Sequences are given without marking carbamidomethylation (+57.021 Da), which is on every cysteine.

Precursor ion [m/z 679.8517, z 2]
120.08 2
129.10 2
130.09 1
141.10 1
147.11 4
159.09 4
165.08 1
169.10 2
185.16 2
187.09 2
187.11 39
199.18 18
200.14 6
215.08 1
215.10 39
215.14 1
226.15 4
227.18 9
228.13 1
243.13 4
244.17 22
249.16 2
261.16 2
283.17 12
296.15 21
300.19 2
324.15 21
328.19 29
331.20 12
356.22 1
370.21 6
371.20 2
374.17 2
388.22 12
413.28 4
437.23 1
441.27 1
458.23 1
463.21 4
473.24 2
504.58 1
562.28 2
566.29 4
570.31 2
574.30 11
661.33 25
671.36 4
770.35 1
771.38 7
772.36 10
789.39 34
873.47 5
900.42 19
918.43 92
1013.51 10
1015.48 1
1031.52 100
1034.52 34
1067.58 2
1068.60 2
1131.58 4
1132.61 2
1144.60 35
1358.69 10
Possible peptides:
- N[Deamidated]VILEQSWGSPK 98%
Modified residues: deamidation on N1; Mass error: +0.8 ppm; Share of listed intensity explained: 78%; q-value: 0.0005; Order not shown by the fragments: N1-V2
Annotation:
  1031.52 y9
  918.43 y8
  215.10 b2
  187.11 a2
  1144.60 y10
  789.39 y7
  328.19 b3
  661.33 y6
  244.17 y2
  900.42 y8-H2O
  199.18 int. IL-CO
  331.20 y3
  388.22 y4
  574.30 y5
  772.36 y7-NH3
  1013.51 y9-H2O
  227.18 int. IL
  771.38 y7-H2O
  370.21 y4-H2O
  413.28 a4
  243.13 int. LE
  147.11 y1
  159.09 immonium W
  226.15 y2-H2O
  300.19 a3
  129.10 y1-H2O
  570.31 b5
  371.20 y4-NH3
  130.09 y1-NH3
  215.14 int. LE-CO
  441.27 b4
  458.23 int. LEQS
  356.22 int. ILE

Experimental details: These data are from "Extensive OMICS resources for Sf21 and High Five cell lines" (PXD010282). The study's record names Spodoptera frugiperda and Trichoplusia ni. Sample details: strain: High Five; material: cells; extract: tryptic peptides, high pH reversed-phase prefractionated; method: MaxQuant Andromeda peak list, HCD FTMS. Proteins were subjected to digestion with trypsin. Fragment peaks have been charge-reduced to 1+ wherever their charge could be determined.